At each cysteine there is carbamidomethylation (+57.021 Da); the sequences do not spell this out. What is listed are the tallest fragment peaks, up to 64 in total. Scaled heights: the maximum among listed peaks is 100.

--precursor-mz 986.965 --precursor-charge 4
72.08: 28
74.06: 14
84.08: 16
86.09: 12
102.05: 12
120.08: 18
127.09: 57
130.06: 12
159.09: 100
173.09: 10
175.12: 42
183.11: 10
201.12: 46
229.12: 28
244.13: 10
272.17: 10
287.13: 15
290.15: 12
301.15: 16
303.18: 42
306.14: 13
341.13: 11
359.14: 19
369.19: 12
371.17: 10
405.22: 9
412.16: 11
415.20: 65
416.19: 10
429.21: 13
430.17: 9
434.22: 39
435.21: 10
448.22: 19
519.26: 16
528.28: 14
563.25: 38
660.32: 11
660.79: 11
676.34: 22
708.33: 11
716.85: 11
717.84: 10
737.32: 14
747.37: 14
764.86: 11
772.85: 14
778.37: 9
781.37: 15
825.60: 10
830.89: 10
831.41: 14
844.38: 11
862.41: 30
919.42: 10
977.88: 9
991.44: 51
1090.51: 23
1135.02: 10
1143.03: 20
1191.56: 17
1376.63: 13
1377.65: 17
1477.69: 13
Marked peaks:
175.12: y1 +R
303.18: y2 +Q
434.22: y3 +M
563.25: y4 +E
676.34: y5 +L
747.37: y6 +A
862.41: y7 +D
991.44: y8 +E
1090.51: y9 +V
1191.56: y10 +T
660.32: y11 2+ +Q
1376.63: y12 +G
1477.69: y13 +T
1143.03: y22 2+
229.12: b2 +DI
415.20: b3 +W
528.28: b4 +L
716.85: b12 2+
781.37: b13 2+ +E
830.89: b14 2+ +V
1377.65: b26 2+
708.33: b12-NH3 2+
772.85: b13-NH3 2+
201.12: a2
173.09: int. AT
244.13: int. AAT
290.15: int. AFA
301.15: int. K[Carbamyl]E
306.14: int. SAF
448.22: int. FK[Carbamyl]E
72.08: imm(V)
86.09: imm(L/I)
102.05: imm(E)
120.08: imm(F)
159.09: imm(W)
Assignment: DIWLNSANEAFK[Carbamyl]EVMGTSAFAAATGQTVEDALEMQR, probability 0.80; else anything else, probability 0.20
Observed mass: 3943.831 Da

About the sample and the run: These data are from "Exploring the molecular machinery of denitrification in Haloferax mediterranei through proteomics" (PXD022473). In terms of species, the sample is from Haloferax mediterranei ATCC 33500. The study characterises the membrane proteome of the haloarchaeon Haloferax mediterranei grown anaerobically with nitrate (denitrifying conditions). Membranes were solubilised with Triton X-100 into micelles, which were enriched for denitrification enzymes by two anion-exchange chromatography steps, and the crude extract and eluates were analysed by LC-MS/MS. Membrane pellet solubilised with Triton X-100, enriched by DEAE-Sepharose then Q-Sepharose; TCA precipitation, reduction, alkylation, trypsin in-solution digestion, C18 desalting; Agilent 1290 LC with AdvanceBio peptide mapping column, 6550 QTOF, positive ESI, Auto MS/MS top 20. Experimental condition: strain: R-4 (ATCC 33500); material: membrane fraction (detergent micelles); genotype: wild type; treatment: anaerobic with 50 mM nitrate (denitrifying); time: 6 days anaerobic incubation; medium: 20% salt water with 0.5% yeast extract; extract: Triton X-100 solubilised membrane proteins; method: reversed-phase peptide LC, positive ESI QTOF, Auto MS/MS. Protease: trypsin. Fragmentation was done with CID.